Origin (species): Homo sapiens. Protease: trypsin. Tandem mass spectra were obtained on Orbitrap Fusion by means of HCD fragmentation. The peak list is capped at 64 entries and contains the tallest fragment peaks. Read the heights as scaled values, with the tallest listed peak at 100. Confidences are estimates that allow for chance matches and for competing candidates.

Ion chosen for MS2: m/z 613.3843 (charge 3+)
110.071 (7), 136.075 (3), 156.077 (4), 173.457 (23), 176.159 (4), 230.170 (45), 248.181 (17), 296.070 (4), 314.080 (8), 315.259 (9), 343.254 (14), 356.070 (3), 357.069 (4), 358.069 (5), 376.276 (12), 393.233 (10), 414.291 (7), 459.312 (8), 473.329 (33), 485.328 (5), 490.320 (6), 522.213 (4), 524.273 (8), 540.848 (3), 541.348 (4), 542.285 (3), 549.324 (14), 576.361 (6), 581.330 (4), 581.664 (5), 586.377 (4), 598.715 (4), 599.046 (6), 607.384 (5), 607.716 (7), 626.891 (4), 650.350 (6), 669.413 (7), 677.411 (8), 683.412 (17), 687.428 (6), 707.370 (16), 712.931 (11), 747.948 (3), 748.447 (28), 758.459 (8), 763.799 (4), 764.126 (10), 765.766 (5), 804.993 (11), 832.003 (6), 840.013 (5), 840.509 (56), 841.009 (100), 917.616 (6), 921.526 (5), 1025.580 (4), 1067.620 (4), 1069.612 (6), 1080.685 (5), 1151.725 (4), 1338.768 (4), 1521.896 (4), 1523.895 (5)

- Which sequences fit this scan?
  (+229.16)-IAATTAYSK(+229.16)PK(+229.16) [confident, 99%]

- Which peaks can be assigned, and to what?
  - y1 +K(+229.16), 376.28
- y2 +P, 473.33
- y4 +SK(+229.16), 917.62
- y4++, 459.31
- y5 +Y, 1080.69
- y5++, 540.85
- y6 +A, 1151.73
- y6++, 576.36
- y7++ +T, 626.89
- y8++ +T, 677.41
- y9++ +A, 712.93
- y10++ +A, 748.45
- b1 +(+229.16)-I, 343.25
- b2 +A, 414.29
- b3 +A, 485.33
- b4 +T, 586.38
- b5 +T, 687.43
- b6 +A, 758.46
- b7 +Y, 921.53
- b9++ +SK(+229.16), 683.41
- b5-H2O, 669.41
- a1, 315.26
- precursor-H2O+++, 607.38
- precursor-NH3+++, 607.72
- immonium Y, 136.08
- tag ion, 230.17
- y5++ 13C, 541.35

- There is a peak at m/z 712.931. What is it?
  You are looking at y9++ at m/z 712.931, which corresponds to the last 9 residues (ATTAYSKPK), charge 2+.

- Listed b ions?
  b1, b2, b3, b4, b5, b6, b7 and b9.